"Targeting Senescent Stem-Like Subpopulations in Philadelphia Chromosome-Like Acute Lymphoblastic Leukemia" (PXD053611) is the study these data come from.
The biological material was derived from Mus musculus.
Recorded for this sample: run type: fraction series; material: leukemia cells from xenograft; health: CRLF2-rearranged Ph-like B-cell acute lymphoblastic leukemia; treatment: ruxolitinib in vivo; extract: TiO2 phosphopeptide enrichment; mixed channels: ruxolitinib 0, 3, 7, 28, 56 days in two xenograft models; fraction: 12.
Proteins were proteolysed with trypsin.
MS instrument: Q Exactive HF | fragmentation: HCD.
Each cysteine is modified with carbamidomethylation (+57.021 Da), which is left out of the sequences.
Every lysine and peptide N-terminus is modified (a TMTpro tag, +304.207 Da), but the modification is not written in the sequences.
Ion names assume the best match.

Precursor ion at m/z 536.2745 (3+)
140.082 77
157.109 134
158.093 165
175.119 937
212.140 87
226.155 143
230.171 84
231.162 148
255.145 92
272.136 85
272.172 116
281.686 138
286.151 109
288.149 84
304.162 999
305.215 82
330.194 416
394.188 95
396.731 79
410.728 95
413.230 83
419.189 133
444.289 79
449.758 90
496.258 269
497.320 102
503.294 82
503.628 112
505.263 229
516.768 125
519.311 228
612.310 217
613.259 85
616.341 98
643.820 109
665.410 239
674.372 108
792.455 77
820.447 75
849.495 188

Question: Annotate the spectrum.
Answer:
* 157.109 = y1-H2O
* 158.093 = y1-NH3
* 175.119 = y1
* 231.162 = b1++
* 272.136 = internal DR
* 281.686 = b2++
* 286.151 = y2-H2O
* 288.149 = y4++
* 304.162 = y2
* 305.215 = cleaved tag
* 394.188 = y6++
* 410.728 = b4++
* 419.189 = y3
* 516.768 = b6++
* 613.259 = internal PDRDE
* 643.820 = b8-NH3++
* 792.455 = a4
* 820.447 = b4

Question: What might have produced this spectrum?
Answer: RTEEPDRDER, 0.99

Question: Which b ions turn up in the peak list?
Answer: b1, b2, b4 and b6.